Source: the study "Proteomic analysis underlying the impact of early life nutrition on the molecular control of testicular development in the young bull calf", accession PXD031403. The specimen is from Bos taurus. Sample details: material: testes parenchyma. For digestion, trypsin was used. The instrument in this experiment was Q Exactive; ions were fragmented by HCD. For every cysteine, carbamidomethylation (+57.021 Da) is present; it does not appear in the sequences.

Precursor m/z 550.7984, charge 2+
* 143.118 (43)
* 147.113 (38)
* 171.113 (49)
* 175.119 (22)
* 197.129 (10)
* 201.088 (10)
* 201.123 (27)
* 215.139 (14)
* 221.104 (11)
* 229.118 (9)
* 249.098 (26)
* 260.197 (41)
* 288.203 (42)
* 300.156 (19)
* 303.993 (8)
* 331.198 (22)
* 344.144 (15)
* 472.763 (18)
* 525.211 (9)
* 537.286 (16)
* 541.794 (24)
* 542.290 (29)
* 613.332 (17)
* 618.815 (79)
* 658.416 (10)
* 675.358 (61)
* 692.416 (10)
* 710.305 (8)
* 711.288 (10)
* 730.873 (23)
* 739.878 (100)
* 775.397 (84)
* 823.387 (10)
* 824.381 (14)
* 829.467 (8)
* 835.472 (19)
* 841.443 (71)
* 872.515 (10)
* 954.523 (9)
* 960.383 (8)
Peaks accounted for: 147.113: y1, 249.098: b2-NH3, 260.197: y2, 525.211: b4-NH3, 541.794: p-H2O++, 542.290: p-NH3++, 710.305: b5-H2O, 711.288: b5-NH3, 823.387: b6-H2O, 824.381: b6-NH3, 835.472: y6, 954.523: y7-H2O
Peptide: QHFEWLIK
Match confidence: highly likely
Formula: C54H77N13O12; Monoisotopic mass: 1099.5815 Da; Error: +0.7 ppm; Share of listed intensity explained: 23%; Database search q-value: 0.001; Protein match: Prolyl endopeptidase (PREP, Q9XTA2); Species: Bos taurus; Observed mass: 1099.582 Da; Residues whose order the peaks leave open: Q1-H2, F3-L6